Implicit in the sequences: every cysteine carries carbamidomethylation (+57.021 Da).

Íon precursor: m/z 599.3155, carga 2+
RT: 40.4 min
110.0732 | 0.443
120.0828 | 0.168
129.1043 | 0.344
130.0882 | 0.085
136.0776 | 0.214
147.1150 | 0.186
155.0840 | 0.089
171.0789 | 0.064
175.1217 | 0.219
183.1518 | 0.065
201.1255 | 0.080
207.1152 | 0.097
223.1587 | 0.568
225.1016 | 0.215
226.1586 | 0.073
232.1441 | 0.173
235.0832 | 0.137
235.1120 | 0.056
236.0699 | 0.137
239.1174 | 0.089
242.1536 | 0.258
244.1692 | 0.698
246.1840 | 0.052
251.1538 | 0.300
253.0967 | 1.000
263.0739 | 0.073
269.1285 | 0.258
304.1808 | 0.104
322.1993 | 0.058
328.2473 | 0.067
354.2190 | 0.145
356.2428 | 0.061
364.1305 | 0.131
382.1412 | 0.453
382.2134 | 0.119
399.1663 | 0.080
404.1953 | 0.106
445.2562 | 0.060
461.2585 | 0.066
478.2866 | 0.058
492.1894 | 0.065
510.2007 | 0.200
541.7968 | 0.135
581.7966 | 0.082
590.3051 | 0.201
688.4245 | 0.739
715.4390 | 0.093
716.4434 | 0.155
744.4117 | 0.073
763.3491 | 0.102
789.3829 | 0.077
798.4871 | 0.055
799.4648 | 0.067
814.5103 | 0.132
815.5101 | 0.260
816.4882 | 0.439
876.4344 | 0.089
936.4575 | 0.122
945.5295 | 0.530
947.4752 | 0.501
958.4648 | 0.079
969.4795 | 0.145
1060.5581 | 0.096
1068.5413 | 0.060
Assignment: HIAIIMDGN(+0.98)GR
Reliability: strong, 95%
Not ruled out: nothing close
Formula: C50H84N16O16S | Calculated mass: 1196.5972 Da | Precursor mass error: +16.1 ppm | Explained intensity: 24% | Cleavages seen: 7 of 10 | Residues the ladder does not order: I5-D7, G8-N9
Fragment matches:
  110.0732 imm. H
  175.1217 y1
  223.1587 a2
  232.1441 y2
  251.1538 b2
  304.1808 b3-H2O
  404.1953 y4
  590.3051 prec-H2O++
  763.3491 y7
  876.4344 y8
  947.4752 y9
  1060.5581 y10

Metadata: Sample conditions: material: bacterial cells; medium: meat simulation medium; time: exponential growth phase. The proteins had been digested by trypsin. Fragment spectra were generated by HCD and measured on Q Exactive HF-X.